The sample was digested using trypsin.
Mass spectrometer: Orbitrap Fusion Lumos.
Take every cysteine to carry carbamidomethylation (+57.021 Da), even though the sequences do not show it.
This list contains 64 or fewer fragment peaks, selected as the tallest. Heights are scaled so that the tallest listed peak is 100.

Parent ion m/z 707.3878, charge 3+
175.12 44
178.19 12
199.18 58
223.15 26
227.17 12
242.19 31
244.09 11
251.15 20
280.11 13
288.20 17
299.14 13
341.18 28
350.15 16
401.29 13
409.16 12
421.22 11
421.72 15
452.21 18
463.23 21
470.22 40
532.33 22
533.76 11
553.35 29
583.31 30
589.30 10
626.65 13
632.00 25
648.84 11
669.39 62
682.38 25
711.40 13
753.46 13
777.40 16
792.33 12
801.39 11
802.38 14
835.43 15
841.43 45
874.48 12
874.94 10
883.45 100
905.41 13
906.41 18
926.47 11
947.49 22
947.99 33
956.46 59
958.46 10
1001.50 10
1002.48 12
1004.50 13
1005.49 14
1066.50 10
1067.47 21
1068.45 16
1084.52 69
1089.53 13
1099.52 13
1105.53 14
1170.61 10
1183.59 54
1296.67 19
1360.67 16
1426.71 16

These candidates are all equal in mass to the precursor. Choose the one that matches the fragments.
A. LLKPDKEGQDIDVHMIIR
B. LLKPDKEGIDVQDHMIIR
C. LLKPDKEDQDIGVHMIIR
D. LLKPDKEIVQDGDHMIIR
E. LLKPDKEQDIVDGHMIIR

(D)

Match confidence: secure
Peak assignments: 175.12 y1, 288.20 y2, 401.29 y3, 532.33 y4, 669.39 y5, 841.43 y7, 421.22 y7 2+, 956.46 y8, 1084.52 y9, 1183.59 y10, 1296.67 y11, 648.84 y11 2+, 777.40 y13 2+, 883.45 y15 2+, 589.30 y15 3+, 947.49 y16 2+, 632.00 y16 3+, 227.17 b2, 470.22 y8-NH3 2+, 1066.50 y9-H2O, 533.76 y9-H2O 2+, 874.94 y15-NH3 2+, 199.18 a2, 242.19 LK internal, 244.09 QD internal, 341.18 KPD internal, 583.31 PDKEI internal, 682.38 PDKEIV internal, 947.99 y16 2+ 13C